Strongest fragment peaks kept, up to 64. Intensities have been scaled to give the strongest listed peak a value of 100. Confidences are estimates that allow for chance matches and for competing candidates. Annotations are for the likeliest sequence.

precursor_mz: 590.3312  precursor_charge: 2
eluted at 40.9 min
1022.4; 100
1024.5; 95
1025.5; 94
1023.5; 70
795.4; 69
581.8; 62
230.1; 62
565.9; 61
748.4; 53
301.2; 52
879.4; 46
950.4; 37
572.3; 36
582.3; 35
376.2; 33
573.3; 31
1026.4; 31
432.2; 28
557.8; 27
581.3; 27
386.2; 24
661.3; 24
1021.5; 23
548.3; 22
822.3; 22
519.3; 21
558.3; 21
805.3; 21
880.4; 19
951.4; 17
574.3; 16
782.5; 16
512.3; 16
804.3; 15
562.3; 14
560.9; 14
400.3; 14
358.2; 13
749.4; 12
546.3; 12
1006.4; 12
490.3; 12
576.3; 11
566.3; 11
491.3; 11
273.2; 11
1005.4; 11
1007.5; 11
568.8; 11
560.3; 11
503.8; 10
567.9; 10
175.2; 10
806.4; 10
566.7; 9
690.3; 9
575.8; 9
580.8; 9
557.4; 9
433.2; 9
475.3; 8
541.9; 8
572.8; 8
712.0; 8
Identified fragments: a(1) at 273.2, b(1) at 301.2, y(1)-H2O at 358.2, y(1) at 376.2, b(2) at 432.2, b(2) iso1 at 433.2, y(2) at 490.3, b(3) at 519.3, a(4) at 548.3, b(4)-H2O at 558.3, b(4) at 576.3, prec-H2O²⁺ at 581.3, prec-NH3²⁺ at 582.3, y(4) at 661.3, b(5) at 690.3, y(5) at 748.4, y(5) iso1 at 749.4, b(6) at 804.3, y(6) at 879.4, y(6) iso1 at 880.4
Candidate peptides:
  (+229.16)-AMSGNNK(+229.16) (99%)
Calculated monoisotopic mass: 1178.6483 Da
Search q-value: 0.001
Precursor neutral mass: 1178.648 Da
Order not fixed by the main ion series: none

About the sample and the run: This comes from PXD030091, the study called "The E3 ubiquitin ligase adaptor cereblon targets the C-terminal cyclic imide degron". The study covers Homo sapiens and Bos taurus. Sample details: strain: HEK293T; material: cells. The protein sample was treated with trypsin for digestion. Precursors were fragmented using CID; instrument: Orbitrap Fusion Lumos. Low-resolution MS/MS; allow 0.5 m/z on fragment masses.